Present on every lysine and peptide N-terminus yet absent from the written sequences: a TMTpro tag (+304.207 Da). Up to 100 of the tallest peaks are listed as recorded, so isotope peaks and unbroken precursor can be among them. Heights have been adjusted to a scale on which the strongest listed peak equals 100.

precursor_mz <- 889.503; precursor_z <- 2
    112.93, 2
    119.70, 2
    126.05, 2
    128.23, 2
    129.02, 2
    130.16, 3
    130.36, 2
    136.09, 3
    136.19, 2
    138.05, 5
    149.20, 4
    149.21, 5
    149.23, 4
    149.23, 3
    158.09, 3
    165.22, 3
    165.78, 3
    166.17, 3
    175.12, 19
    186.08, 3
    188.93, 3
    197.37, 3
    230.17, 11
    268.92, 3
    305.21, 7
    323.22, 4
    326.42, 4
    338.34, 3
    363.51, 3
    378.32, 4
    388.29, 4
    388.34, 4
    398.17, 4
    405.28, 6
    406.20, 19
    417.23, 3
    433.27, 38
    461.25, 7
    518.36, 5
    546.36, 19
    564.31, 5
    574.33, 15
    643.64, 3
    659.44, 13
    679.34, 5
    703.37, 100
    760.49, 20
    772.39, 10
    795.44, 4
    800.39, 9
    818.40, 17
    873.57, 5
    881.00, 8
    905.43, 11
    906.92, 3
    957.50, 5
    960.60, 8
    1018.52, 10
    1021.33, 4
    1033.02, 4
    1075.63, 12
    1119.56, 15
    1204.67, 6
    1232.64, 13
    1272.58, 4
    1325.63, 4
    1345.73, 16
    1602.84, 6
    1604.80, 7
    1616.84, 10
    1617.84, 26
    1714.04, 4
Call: QLLTLSN(deam)ELSQAR [99%]
Formula: C70[13C]7H133N19[15N]2O26
Calculated monoisotopic mass: 1776.9906 Da
Share of listed intensity explained: 61%
Backbone bonds with an ion: 10 of 12
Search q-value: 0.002
Protein: Ezrin (Ezr, P26040)
Residues: 530-542
Organism: Mus musculus
Assigned peaks: 175.12 -> y1; 461.25 -> y4; 574.33 -> y5; 703.37 -> y6; 818.40 -> y7; 905.43 -> y8; 1018.52 -> y9; 1119.56 -> y10; 1232.64 -> y11; 1345.73 -> y12; 433.27 -> b1; 546.36 -> b2; 659.44 -> b3; 760.49 -> b4; 873.57 -> b5; 960.60 -> b6; 1075.63 -> b7; 1204.67 -> b8; 158.09 -> y1-17; 800.39 -> y7-18; 405.28 -> a1; 518.36 -> a2; 305.21 -> whole tag

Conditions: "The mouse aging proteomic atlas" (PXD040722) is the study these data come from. The sample was prepared from Mus musculus. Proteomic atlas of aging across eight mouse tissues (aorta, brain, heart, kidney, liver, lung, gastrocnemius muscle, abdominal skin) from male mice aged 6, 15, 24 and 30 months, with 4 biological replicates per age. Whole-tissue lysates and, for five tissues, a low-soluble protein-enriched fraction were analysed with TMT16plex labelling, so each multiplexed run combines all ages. Sample details: strain: C57BL/6J; genotype: wild type; mixed in run: ages 6, 15, 24 and 30 months. Cleavage enzyme: trypsin. Run on Orbitrap Fusion Lumos.